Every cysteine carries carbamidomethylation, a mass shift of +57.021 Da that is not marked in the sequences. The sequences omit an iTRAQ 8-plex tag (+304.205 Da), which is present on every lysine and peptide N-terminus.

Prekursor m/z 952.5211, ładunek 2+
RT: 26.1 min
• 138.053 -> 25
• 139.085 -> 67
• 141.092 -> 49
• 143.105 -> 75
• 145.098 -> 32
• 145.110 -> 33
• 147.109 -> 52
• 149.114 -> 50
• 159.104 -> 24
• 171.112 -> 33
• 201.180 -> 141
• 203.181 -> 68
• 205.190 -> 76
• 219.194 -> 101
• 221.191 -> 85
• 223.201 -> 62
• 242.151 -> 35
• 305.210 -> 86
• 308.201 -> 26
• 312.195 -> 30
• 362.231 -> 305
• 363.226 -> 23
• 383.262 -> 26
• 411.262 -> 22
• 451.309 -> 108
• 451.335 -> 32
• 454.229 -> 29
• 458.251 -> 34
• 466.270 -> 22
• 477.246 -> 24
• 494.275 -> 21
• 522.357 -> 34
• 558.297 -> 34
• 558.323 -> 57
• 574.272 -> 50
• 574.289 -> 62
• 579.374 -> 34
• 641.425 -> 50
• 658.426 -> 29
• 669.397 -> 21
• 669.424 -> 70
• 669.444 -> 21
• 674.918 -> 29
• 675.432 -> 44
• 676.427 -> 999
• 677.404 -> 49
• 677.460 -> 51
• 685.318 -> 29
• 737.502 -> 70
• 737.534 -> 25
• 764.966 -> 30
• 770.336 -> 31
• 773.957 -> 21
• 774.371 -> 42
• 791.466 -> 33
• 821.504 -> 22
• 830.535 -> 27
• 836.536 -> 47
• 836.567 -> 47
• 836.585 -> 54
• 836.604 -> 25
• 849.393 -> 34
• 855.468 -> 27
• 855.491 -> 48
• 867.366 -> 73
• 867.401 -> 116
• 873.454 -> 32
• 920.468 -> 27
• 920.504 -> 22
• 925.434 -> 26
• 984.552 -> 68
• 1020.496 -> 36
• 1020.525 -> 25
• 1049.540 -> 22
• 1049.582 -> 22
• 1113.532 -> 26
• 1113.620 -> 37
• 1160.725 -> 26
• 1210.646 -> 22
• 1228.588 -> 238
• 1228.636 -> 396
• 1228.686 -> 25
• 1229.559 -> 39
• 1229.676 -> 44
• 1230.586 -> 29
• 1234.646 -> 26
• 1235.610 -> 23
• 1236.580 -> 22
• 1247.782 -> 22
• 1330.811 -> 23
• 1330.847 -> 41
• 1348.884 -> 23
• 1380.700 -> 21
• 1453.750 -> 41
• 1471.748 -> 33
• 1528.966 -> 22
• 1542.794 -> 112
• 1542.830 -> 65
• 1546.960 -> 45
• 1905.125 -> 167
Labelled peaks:
305.210: cleaved tag
362.231: b1
494.275: int(PPLW)
522.357: y2
579.374: y3
641.425: a4
669.424: b4
676.427: y4
770.336: int(PLWEED)
791.466: y5
855.491: b5
920.504: y6
984.552: b6
1049.540: y7
1228.636: b8
1235.610: y8
1453.750: b11
1542.794: y11
Proposed sequence: GPPLWEEDPGAK [99%]
Intensity explained: 39%; Bonds covered: 9 of 11; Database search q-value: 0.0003; Source protein: Thioredoxin domain-containing protein (PDIA5, A0ABI7XN70); Residues: 142-153; Protein's organism: Felis catus; Order not shown by the fragments: P2-L4

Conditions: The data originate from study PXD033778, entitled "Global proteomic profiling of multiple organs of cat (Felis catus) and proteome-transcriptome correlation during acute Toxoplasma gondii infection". The sample material stems from Felis catus. Sample details: time: 7 days post-infection. Digestion was done with trypsin. The mass spectrometer used for acquisition was TripleTOF 5600.